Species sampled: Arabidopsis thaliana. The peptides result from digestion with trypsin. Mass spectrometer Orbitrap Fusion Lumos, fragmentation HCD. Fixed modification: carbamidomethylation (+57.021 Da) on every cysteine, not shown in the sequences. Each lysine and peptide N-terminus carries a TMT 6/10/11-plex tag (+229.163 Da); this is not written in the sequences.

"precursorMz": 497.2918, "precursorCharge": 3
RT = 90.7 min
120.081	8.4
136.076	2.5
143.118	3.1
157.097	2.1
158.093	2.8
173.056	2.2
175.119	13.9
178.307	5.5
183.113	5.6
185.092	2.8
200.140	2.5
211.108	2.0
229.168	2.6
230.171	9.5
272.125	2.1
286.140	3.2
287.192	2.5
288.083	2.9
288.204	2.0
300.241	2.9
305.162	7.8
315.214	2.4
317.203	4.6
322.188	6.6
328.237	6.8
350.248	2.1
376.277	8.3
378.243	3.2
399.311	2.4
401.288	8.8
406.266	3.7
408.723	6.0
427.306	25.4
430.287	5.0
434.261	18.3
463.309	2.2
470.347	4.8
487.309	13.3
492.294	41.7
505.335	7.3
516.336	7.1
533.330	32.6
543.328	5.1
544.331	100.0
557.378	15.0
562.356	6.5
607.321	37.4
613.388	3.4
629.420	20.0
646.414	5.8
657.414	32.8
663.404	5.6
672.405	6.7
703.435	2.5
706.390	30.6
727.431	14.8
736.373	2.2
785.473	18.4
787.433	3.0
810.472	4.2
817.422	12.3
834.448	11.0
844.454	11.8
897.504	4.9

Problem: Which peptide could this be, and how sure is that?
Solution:
- GFVLGN[+0.9840]DGVLLR 0.99

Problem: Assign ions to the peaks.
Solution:
F immonium	120.08
y1-NH3	158.09
y1	175.12
whole tag	230.17
int DGV	272.13
int LGN[+0.9840]	286.14
b1	287.19
int GN[+0.9840]D	288.08
y2	288.20
y3	401.29
a2	406.27
b2	434.26
a3	505.34
b3	533.33
y5	557.38
b4	646.41
y6	672.41
b5	703.44
y7	787.43
y8	844.45

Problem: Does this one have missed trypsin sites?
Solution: None were missed.

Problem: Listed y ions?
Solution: y1, y2, y3, y5, y6, y7 and y8.